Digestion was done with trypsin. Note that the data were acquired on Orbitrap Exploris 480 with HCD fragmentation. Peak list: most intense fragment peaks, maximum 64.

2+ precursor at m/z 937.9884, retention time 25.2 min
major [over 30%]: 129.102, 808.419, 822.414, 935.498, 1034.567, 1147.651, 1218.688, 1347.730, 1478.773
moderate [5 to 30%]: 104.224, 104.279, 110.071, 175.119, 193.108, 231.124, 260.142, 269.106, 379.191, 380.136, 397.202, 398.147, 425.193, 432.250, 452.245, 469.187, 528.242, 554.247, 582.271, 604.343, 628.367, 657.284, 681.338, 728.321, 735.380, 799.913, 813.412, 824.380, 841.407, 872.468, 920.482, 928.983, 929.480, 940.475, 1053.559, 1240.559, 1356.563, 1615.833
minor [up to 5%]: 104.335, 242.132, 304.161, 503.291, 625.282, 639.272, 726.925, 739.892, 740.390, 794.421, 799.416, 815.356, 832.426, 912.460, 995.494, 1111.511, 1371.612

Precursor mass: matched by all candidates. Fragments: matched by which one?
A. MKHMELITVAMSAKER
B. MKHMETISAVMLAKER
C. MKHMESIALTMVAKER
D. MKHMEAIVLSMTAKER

Best fit: D
Match counts for b and y ions: 15 for A, 15 for B, 15 for C and 24 for D.

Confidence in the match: 99%
Fragment assignments: 175.12 y1, 304.16 y2, 503.29 y4, 604.34 y5, 735.38 y6, 822.41 y7, 935.50 y8, 1034.57 y9, 1147.65 y10, 1218.69 y11, 1347.73 y12, 1478.77 y13, 739.89 y13^2+, 1615.83 y14, 808.42 y14^2+, 872.47 y15^2+, 260.14 b2, 397.20 b3, 528.24 b4, 657.28 b5, 728.32 b6, 841.41 b7, 940.48 b8, 1053.56 b9, 799.42 y14-H2O^2+, 242.13 b2-H2O, 379.19 b3-H2O, 639.27 b5-H2O, 824.38 b7-NH3, 813.41 a7, 928.98 p-H2O^2+, 929.48 p-NH3^2+, 269.11 int HM, 380.14 int HME-H2O, 398.15 int HME, 469.19 int HMEA, 110.07 imm H, 740.39 y13^2+ iso1, 799.91 y14-H2O^2+ iso1